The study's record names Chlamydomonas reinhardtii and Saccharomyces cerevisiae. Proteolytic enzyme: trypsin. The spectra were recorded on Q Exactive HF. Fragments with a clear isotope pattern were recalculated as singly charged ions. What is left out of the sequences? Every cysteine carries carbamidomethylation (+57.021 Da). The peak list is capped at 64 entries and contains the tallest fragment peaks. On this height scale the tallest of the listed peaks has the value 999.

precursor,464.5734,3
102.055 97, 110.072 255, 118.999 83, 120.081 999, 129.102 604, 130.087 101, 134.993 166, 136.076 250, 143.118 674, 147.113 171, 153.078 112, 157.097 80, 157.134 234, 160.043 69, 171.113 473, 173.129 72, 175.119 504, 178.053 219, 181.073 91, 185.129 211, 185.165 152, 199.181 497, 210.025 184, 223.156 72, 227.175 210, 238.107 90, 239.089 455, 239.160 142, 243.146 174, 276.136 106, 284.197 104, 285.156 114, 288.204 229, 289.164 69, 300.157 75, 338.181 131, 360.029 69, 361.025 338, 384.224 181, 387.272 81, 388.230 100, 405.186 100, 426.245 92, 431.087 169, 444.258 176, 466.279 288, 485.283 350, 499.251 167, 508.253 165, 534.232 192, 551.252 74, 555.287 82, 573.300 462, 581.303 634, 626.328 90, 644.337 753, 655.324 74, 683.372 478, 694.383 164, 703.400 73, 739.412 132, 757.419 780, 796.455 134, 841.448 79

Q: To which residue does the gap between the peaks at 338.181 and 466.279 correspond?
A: The observed gap, 128.098, agrees with the residue mass of lysine (K), 128.095.

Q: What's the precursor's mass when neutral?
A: It is 1390.698 Da, since (m/z − 1.00728) × 3 gives that value.

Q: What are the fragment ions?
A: [(175.119, "y1 +R"), (338.181, "y2 +Y"), (466.279, "y3 +K"), (581.303, "y4 +D"), (694.383, "y5 +I"), (841.448, "y6 +F"), (181.073, "b1 +[+43.0058]-H"), (551.252, "b4 +LQE"), (276.136, "b4^2+"), (405.186, "b3-17"), (534.232, "b4-17"), (153.078, "a1"), (102.055, "immonium E"), (110.072, "immonium H"), (120.081, "immonium F"), (136.076, "immonium Y")]

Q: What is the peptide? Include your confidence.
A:
* [+43.0058]-HLQEFIDKYR, high

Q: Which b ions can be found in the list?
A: b1 and b4.